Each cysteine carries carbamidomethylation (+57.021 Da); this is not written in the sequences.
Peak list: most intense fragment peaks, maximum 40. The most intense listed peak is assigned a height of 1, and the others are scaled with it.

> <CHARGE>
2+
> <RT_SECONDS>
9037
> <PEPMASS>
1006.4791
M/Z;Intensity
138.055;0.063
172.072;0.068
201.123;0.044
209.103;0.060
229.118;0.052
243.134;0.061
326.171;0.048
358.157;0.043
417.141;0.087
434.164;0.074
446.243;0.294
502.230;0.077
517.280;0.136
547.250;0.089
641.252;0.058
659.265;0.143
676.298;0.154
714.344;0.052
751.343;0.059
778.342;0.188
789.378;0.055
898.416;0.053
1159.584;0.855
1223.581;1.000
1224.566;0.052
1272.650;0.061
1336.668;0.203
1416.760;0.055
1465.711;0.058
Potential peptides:
* GNFDLEIPVEFSM[+15.9949]APMAK (confidence 99%)
Molecular formula: C90H138N20O28S2 | Monoisotopic mass: 2010.9431 Da | Share of listed intensity explained: 83% | Bonds covered: 9 of 17 | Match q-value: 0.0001 | Observed mass: 2010.944 Da | Stretches of unproven order: G1-N2, F3-D4, P8-E10, S12-M13, P15-K18
Marked peaks: 172.072 = b2+, 201.123 = y2-NH3+, 229.118 = internal DL, 243.134 = internal LE, 326.171 = internal PVE, 417.141 = b4-NH3+, 434.164 = b4+, 446.243 = y4+, 517.280 = y5+, 547.250 = b5+, 659.265 = b6-NH3+, 676.298 = b6+, 751.343 = y7+, 789.378 = b7+, 898.416 = y8+, 1159.584 = y11-CH4SO+, 1223.581 = y11+, 1336.668 = y12+, 1465.711 = y13+

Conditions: Enzyme: trypsin. Acquired on Q Exactive Plus.